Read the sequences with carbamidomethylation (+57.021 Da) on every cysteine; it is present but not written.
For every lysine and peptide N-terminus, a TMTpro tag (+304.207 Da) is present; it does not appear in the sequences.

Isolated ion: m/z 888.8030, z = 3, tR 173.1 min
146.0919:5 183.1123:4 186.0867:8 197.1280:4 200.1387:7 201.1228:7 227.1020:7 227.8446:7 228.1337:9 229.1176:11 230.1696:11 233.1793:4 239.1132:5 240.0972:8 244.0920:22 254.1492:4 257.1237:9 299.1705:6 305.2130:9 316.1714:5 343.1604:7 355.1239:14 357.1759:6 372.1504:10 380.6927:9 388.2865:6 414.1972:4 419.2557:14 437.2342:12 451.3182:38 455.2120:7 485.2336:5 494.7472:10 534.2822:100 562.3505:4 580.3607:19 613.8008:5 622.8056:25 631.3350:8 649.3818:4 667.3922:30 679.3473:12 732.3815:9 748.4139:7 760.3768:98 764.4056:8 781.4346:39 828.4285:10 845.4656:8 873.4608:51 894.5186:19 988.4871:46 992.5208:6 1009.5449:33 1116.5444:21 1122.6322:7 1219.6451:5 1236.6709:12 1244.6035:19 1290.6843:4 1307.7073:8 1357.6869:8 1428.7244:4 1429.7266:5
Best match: NDPELDQQLANLDLNSEK
Estimated confidence: near certain, 99%
Mods: only the fixed ones | Elemental formula: C101[13C]14H188N26[15N]4O41 | Error: -1.0 ppm | Intensity explained: 82% | Cleavages seen: 17 of 17 | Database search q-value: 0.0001 | Source protein: ATP-dependent RNA helicase DDX3Y (DDX3Y, O15523) | Order taken from the database: none
Annotation: 186.0867 is AN internal, 200.1387 is NL-CO internal, 201.1228 is LD-CO internal, 227.1020 is PE internal, 228.1337 is NL internal, 229.1176 is LD internal, 244.0920 is DQ internal, 257.1237 is QQ internal, 299.1705 is LAN internal, 305.2130 is cleaved tag, 343.1604 is NLD internal, 357.1759 is LDQ internal, 372.1504 is DQQ internal, 414.1972 is ANLD internal, 419.2557 is b(1), 451.3182 is y(1), 455.2120 is DPEL internal, 485.2336 is LDQQ internal, 534.2822 is b(2), 562.3505 is y(2)-H2O, 580.3607 is y(2), 631.3350 is b(3), 649.3818 is y(3)-H2O, 667.3922 is y(3), 732.3815 is a(4), 760.3768 is b(4), 764.4056 is y(4)-NH3, 781.4346 is y(4), 845.4656 is a(5), 873.4608 is b(5), 894.5186 is y(5), 988.4871 is b(6), 992.5208 is y(6)-NH3, 1009.5449 is y(6), 1116.5444 is b(7), 1122.6322 is y(7), 1219.6451 is y(8)-NH3, 1236.6709 is y(8), 1244.6035 is b(8), 1290.6843 is y(9)-NH3, 1307.7073 is y(9), 1357.6869 is b(9), 1428.7244 is b(10), 1429.7266 is b(10) iso1

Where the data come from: Species sampled: Homo sapiens. Sample conditions: method: TMTpro 18-plex, Orbitrap HCD MS2. The peptides come from proteins digested with trypsin. Peptide fragmentation: HCD.